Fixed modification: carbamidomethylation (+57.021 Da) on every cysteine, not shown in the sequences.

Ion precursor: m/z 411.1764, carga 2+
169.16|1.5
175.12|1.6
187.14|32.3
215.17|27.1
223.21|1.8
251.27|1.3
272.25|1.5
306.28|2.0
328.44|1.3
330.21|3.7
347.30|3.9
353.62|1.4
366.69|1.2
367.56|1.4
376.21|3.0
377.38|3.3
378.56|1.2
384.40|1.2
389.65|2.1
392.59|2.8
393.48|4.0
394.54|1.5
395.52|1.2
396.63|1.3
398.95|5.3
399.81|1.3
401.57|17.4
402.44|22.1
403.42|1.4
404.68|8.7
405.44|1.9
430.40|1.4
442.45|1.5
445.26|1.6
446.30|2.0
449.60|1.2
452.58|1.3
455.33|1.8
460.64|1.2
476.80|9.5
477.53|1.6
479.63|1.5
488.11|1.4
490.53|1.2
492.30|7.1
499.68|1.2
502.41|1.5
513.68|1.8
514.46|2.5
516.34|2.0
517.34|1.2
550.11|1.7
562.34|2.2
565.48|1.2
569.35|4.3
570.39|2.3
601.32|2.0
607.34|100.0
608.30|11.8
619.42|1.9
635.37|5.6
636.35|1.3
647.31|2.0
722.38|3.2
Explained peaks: y2 +MR = 306.28, y3 +A = 377.38, y4 +D = 492.30, y5 +D = 607.34, b2 +DV = 215.17, b3 +D = 330.21, a2 = 187.14, prec-H2O^2+ = 402.44, y3 M+1 = 378.56, y5 M+1 = 608.30
Best hit: DVDDAMR
Match confidence: 99%
Runners-up: none in contention
PTMs: none
Elemental formula: C31H52N10O14S
Precursor mass error: -0.3 ppm
Share of listed intensity explained: 61%
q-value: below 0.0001
Neutral mass: 820.338 Da
Order not shown by the fragments: D1-V2, M6-R7

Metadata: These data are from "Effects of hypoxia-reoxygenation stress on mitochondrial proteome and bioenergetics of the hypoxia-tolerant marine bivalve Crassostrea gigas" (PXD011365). Species sampled: Magallana gigas. Experimental condition: material: gill mitochondria; extract: phosphoprotein-enriched mitochondrial proteins. Enzyme: trypsin. Expect fragment mass errors of up to 0.5 m/z.